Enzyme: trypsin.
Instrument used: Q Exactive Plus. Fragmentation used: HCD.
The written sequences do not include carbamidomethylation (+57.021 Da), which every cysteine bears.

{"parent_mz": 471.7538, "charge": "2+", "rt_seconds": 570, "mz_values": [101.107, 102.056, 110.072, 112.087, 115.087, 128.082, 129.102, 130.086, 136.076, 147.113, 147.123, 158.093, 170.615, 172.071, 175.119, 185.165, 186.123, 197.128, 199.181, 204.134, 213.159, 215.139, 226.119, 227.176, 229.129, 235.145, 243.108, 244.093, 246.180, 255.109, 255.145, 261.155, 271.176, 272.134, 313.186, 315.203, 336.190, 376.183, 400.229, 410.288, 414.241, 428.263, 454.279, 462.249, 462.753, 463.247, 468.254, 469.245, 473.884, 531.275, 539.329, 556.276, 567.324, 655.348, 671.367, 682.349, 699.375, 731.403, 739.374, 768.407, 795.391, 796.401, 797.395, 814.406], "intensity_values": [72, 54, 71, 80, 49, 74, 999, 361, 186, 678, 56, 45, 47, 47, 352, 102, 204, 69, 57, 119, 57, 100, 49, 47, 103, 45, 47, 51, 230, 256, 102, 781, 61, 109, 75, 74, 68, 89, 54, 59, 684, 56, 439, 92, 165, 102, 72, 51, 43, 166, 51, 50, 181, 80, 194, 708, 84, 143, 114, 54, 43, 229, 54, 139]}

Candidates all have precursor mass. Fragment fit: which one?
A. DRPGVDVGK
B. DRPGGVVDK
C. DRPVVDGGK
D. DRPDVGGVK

It is C, DRPVVDGGK. How many b and y ions does each candidate match? 8 for A, 6 for B, 13 for C and 7 for D.

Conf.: 99%
Interpreted peaks: 129.102 -> y_1-H2O, 261.155 -> y_3, 682.349 -> b_6, 414.241 -> y_8²⁺, 147.113 -> y_1, 130.086 -> y_1-NH3, 255.109 -> b_2-NH3, 796.401 -> b_8, 186.123 -> y_2-H2O, 671.367 -> y_7, 567.324 -> b_5, 462.753 -> p-H2O²⁺, 204.134 -> y_2, 739.374 -> b_7, 272.134 -> b_2, 463.247 -> p-NH3²⁺, 376.183 -> y_4, 112.087 -> imm. R-NH3, 101.107 -> imm. K, 468.254 -> b_4, 197.128 -> int PV, 336.190 -> y_7²⁺, 539.329 -> a_5, 226.119 -> b_4-NH3²⁺